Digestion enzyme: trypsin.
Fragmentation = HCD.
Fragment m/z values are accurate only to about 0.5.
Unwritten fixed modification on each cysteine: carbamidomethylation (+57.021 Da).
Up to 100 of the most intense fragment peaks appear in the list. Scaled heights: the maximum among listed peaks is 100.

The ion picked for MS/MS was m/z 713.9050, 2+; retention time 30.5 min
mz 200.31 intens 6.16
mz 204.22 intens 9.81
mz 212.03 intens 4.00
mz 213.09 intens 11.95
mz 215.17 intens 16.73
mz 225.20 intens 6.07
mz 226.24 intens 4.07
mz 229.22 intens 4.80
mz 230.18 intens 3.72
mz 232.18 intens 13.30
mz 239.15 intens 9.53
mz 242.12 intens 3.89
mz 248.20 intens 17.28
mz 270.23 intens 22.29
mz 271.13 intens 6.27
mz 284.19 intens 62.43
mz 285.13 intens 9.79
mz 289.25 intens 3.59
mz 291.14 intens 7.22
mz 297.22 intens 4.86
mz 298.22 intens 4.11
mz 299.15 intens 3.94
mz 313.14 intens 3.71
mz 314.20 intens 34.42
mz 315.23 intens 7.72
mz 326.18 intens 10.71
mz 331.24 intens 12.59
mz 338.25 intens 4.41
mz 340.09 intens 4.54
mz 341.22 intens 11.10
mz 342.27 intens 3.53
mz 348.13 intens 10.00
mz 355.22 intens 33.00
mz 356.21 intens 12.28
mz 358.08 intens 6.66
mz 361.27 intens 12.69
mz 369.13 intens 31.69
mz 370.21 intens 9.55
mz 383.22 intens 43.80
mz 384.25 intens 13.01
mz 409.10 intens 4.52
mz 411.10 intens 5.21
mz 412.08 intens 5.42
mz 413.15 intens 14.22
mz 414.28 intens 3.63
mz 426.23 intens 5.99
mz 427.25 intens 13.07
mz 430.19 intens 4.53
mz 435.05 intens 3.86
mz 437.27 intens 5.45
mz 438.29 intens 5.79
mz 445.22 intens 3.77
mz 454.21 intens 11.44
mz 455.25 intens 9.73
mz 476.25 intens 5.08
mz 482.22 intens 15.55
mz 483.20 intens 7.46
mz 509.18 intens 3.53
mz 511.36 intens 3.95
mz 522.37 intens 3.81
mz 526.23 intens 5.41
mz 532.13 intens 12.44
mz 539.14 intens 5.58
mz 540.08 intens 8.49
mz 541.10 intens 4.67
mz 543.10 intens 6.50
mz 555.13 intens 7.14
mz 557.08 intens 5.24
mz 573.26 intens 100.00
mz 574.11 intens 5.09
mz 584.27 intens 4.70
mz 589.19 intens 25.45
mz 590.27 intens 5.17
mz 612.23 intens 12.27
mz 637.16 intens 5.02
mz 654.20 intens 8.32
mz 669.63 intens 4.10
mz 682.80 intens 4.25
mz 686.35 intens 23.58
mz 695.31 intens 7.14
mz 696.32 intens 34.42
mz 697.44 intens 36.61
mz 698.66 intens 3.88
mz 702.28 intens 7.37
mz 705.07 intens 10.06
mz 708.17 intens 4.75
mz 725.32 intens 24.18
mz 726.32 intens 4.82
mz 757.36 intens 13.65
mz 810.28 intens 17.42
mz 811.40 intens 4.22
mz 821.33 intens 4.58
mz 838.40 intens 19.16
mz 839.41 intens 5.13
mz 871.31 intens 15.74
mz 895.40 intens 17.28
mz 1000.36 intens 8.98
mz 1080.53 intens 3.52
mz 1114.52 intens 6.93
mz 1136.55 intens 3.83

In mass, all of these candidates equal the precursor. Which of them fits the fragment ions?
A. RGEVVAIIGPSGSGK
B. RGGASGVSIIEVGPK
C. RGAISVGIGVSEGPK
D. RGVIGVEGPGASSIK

A, peptide RGEVVAIIGPSGSGK. Counting the matched b and y ions gives 15 for A, 3 for B, 4 for C and 9 for D.

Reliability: 0.99
Fragment ions:
y2: 204.22
y3: 291.14
b3-NH3: 326.18
y4: 348.13
y5: 435.05
y6: 532.13
a6: 584.27
y7: 589.19
y7 iso1: 590.27
b6: 612.23
y8: 702.28
prec-H2O^2+: 705.07
b7: 725.32
b7 iso1: 726.32
b8-NH3: 821.33
b8: 838.40
b8 iso1: 839.41
b9: 895.40
b12: 1136.55